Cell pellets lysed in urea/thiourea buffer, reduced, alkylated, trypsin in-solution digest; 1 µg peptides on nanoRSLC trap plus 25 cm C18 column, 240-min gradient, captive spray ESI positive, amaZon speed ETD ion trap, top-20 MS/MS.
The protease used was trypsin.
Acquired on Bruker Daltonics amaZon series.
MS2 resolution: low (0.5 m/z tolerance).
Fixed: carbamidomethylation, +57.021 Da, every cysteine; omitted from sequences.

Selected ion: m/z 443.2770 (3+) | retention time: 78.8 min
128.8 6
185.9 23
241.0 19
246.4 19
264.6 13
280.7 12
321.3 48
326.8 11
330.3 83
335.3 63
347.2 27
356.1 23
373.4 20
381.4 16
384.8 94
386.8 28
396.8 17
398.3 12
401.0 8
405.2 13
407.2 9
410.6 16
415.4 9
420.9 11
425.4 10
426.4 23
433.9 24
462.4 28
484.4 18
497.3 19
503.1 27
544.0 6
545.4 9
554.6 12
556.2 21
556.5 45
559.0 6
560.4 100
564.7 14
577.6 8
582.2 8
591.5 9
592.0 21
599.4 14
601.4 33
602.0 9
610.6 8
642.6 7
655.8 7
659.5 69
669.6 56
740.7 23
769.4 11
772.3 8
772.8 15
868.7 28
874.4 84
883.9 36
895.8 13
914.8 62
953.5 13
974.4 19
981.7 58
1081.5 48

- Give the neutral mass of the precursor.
  Computed: 1326.809 Da. Method: (m/z − 1.00728) × 3.

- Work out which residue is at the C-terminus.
  It is lysine (K).

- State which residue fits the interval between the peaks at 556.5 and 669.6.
  The gap amounts to 113.1; the matching residue is leucine or isoleucine (L/I) at residue mass 113.1.

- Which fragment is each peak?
  246.4 is y2 +VK, 347.2 is y3 +T, 560.4 is y5 +NV, 280.7 is y5++, 659.5 is y6 +V, 330.3 is y6++, 386.8 is y7++ +I, 914.8 is y9 +AA, 556.5 is b6, 669.6 is b7 +I, 335.3 is b7++, 384.8 is b8++ +V, 981.7 is b10 +NV, 591.5 is b12++ +TV, 642.6 is y6-NH3

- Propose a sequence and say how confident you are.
  1) GKLDAAIVNVTVK | confident, 99%

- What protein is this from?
  Carbohydrate-binding domain-containing protein (dnl_07810, A0A975B4B1), residues 115 to 127.

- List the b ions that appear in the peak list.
  b6, b7, b8, b10 and b12.

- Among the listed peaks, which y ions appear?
  y2, y3, y5, y6, y7 and y9.

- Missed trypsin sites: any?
  Yes: after K2 (1 in all).